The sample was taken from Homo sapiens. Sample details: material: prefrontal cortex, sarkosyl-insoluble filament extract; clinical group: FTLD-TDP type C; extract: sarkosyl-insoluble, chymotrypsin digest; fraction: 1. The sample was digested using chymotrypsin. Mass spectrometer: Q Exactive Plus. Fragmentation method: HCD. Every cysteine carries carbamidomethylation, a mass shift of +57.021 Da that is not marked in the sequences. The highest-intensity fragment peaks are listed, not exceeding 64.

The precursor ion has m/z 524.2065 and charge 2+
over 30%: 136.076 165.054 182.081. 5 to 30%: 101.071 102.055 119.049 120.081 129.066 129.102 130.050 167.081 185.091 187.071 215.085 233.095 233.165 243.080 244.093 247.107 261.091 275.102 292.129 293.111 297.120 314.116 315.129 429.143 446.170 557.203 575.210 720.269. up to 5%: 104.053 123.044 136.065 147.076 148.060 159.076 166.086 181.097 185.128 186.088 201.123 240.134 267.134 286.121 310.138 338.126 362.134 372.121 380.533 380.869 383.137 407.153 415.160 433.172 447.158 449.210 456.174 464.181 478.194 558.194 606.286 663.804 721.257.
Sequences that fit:
* EMADQYQY [almost certain, 99%]
Mass error: -2.9 ppm | Share of listed intensity explained: 64% | Bonds covered: 5 of 7 | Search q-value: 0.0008 | Source protein: 2',3'-cyclic-nucleotide 3'-phosphodiesterase (CNP, P09543) | Taxon: Homo sapiens | Neutral mass: 1046.398 Da | Residues whose order the peaks leave open: E1-M2, A3-D4
Ions assigned: imm. Q 101.071; a(1)+ 102.055; imm. M 104.053; imm. Y 136.076; internal-AD-CO 159.076; y(1)+ 182.081; internal-AD 187.071; a(2)+ 233.095; b(2)-H2O+ 243.080; internal-DQ 244.093; b(2)+ 261.091; y(2)-H2O+ 292.129; y(2)-NH3+ 293.111; y(2)+ 310.138; b(3)-H2O+ 314.116; internal-ADQ 315.129; internal-DQY 407.153; b(4)-H2O+ 429.143; internal-MADQ 446.170; b(4)+ 447.158; y(3)-NH3+ 456.174; internal-ADQY 478.194; b(5)-H2O+ 557.203; b(5)-NH3+ 558.194; b(5)+ 575.210; b(6)-H2O+ 720.269; b(6)-NH3+ 721.257